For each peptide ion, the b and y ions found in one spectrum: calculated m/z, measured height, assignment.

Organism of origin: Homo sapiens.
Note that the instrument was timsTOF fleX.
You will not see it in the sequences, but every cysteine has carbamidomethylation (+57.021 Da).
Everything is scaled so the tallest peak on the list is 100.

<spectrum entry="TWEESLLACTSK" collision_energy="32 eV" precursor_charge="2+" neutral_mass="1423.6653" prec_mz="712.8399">
<m_z>288.13 417.18 495.22 546.22 566.26 633.25 679.34 746.34 792.43 859.42 879.46 930.46 1008.50 1137.55</m_z>
<rel_int>76 59 53 55 100 41 65 21 34 45 40 56 59 43</rel_int>
<label>"b2" "b3" "y4" "b4" "y5" "b5" "y6" "b6" "y7" "b7" "y8" "b8" "y9" "y10"</label>
</spectrum>

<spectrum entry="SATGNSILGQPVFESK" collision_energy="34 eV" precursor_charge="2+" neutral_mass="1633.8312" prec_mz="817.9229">
<m_z>234.14 363.19 431.19 510.26 518.22 609.32 631.30 706.38 744.39 801.41 834.44 891.46 929.47 1004.54 1117.63 1125.59 1204.66 1272.66 1375.72</m_z>
<rel_int>13 29 26 34 26 38 46 42 30 12 50 100 48 77 40 32 16 5 15</rel_int>
<label>"y2" "y3" "b5" "y4" "b6" "y5" "b7" "y6" "b8" "b9" "y7" "y8" "b10" "y9" "y10" "b12" "y11" "b13" "y13"</label>
</spectrum>

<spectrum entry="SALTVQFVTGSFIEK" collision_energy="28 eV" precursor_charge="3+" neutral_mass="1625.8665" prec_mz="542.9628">
<m_z>276.16 600.34 680.36 747.40 781.41 880.48 1027.55</m_z>
<rel_int>72 28 54 73 83 70 100</rel_int>
<label>"y2" "b6" "y6" "b7" "y7" "y8" "y9"</label>
</spectrum>

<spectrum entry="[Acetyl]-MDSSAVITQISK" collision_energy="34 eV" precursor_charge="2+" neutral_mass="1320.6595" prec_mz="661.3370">
<m_z>289.09 376.12 475.29 534.19 576.34 633.25 689.42 746.34 788.49 847.39 859.52 946.56 1033.59 1148.62</m_z>
<rel_int>43 69 33 45 18 58 100 44 54 7 33 48 53 25</rel_int>
<label>"b2" "b3" "y4" "b5" "y5" "b6" "y6" "b7" "y7" "b8" "y8" "y9" "y10" "y11"</label>
</spectrum>

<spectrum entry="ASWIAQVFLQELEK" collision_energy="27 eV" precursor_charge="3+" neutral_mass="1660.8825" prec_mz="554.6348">
<m_z>389.24 458.24 518.28 646.34 657.34 756.40 759.42 906.49 1204.66 1317.74</m_z>
<rel_int>84 60 62 77 60 38 83 100 58 85</rel_int>
<label>"y3" "b4" "y4" "y5" "b6" "b7" "y6" "y7" "y10" "y11"</label>
</spectrum>

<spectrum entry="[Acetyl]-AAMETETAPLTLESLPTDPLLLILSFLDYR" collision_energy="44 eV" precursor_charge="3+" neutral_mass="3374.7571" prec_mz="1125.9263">
<m_z>316.13 445.18 453.21 546.22 566.29 570.33 675.27 713.36 776.31 800.39 847.35 888.50 913.48 1026.56 1139.65 1158.53 1265.21 1300.73 1400.66 1462.87 1487.69 1530.82 1577.89</m_z>
<rel_int>57 55 59 49 63 88 39 19 65 100 72 74 89 39 72 21 85 52 41 31 45 50 46</rel_int>
<label>"b3" "b4" "y3" "b5" "y4" "y9++" "b6" "y5" "b7" "y6" "b8" "y15++" "y7" "y8" "y9" "b11" "y22++" "y23++" "b13" "y12" "b14" "y27++" "y13"</label>
</spectrum>

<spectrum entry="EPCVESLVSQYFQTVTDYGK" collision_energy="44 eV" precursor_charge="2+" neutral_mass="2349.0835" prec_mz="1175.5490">
<m_z>204.13 367.20 387.13 482.22 486.20 583.27 615.24 682.34 702.28 783.39 815.36 911.45 914.43 1001.46 1058.52 1129.52 1221.58 1292.58 1349.64 1436.67 1535.74 1567.71 1648.82 1668.76</m_z>
<rel_int>51 42 30 79 24 100 52 56 85 90 71 34 76 10 70 24 42 89 34 44 53 65 54 60</rel_int>
<label>"y2" "y3" "b3" "y4" "b4" "y5" "b5" "y6" "b6" "y7" "b7" "y8" "b8" "b9" "y9" "b10" "y10" "b11" "y11" "y12" "y13" "b13" "y14" "b14"</label>
</spectrum>